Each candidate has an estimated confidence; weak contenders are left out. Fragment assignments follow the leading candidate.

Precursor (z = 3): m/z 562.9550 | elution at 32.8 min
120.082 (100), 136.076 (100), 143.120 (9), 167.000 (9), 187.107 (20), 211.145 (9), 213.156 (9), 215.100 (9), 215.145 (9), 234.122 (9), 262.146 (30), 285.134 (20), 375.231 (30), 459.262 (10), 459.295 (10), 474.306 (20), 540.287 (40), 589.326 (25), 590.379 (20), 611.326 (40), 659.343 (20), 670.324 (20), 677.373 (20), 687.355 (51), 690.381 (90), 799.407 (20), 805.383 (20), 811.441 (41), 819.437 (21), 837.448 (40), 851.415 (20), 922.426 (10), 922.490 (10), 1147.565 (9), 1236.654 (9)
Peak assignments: Imm-F at 120.08; Imm-Y at 136.08; PI internal at 211.15; y3 at 375.23; y4 at 474.31; b5 at 540.29; y5 at 589.33; b6-17 at 670.32; b6 at 687.36; y6 at 690.38; y7-18 at 819.44; y7 at 837.45; y9 at 1147.57
Top hit: NPITNFYFTDVISR, confident, 99%
Modified residues: none; Chemical formula: C78H115N19O23; Theoretical neutral mass: 1685.8413 Da; Mass error: +1.1 ppm; Share of listed intensity explained: 60%; Cleavages seen: 7 of 13; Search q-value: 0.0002; Neutral mass: 1685.843 Da; Order not shown by the fragments: N1-N5, I12-R14

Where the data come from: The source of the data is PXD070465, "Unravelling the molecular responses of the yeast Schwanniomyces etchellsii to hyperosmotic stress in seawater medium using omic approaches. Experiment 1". Sample details: organism: Schwanniomyces etchellsii; strain: CECT 11406; material: yeast cells. Protein digestion was performed with trypsin. Mass spectrometer used: TripleTOF 6600+.